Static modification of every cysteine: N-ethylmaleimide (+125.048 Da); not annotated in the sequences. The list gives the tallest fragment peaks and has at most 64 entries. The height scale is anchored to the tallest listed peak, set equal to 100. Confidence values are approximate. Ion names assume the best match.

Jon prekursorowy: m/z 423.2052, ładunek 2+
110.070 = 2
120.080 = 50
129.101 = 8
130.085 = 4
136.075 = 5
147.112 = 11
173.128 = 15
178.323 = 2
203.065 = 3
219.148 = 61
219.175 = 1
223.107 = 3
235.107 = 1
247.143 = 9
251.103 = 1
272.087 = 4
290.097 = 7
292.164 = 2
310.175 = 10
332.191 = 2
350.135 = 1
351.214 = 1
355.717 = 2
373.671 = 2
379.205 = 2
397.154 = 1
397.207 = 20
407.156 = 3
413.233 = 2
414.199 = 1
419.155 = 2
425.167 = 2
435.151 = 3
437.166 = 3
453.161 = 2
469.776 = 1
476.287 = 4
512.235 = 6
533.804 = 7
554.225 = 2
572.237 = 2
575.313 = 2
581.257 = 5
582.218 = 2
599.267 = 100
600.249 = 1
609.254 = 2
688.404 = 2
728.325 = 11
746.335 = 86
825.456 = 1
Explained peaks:
- 120.080: Imm-F
- 129.101: y1-18
- 130.085: y1-17
- 136.075: Imm-Y
- 147.112: y1
- 203.065: SD internal
- 219.148: a2
- 223.107: SY-28 internal
- 235.107: FS internal
- 247.143: b2
- 251.103: SY internal
- 272.087: SDS-18 internal
- 290.097: SDS internal
- 292.164: y2-18
- 310.175: y2
- 350.135: FSD internal
- 373.671: y6^2+
- 397.207: y3
- 414.199: precursor-18^2+
- 437.166: FSDS internal
- 453.161: SDSY internal
- 512.235: y4
- 581.257: y5-18
- 599.267: y5
- 728.325: y6-18
- 746.335: y6
Peptide matches: {"VFSDSYK": "99%"}
PTMs: none; Monoisotopic mass: 844.3967 Da; Order not shown by the fragments: none

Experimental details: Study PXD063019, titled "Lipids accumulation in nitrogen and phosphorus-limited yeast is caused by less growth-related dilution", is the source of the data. Species in the dataset: Yarrowia lipolytica and Rhodotorula toruloides. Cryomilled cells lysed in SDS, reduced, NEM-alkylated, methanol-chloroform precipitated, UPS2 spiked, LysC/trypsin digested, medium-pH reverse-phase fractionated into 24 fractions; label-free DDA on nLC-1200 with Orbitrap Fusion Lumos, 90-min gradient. Proteolysis was carried out with trypsin. Method used for fragmentation: HCD.